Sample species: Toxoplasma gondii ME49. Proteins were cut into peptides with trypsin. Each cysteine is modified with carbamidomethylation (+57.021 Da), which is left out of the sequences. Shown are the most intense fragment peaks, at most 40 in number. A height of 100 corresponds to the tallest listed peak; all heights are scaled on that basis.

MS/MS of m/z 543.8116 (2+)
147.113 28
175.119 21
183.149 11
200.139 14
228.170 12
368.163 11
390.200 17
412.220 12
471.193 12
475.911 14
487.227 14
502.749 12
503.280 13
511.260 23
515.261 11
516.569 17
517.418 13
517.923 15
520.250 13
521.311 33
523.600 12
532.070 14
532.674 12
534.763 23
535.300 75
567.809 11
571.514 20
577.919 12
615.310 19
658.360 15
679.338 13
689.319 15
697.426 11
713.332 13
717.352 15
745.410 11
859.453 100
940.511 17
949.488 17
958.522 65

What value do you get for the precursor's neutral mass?
The expression (m/z − 1.00728) × 2 evaluates to 1085.609 Da.

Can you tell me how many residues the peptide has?
Peptide length = 9 residues.

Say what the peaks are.
- 147.113: y1
- 228.170: b2
- 390.200: y3
- 503.280: y4
- 535.300: precursor-NH3²⁺
- 697.426: b6
- 745.410: y6
- 859.453: y7
- 940.511: b8
- 958.522: y8

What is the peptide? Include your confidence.
KVNELLNEK, confident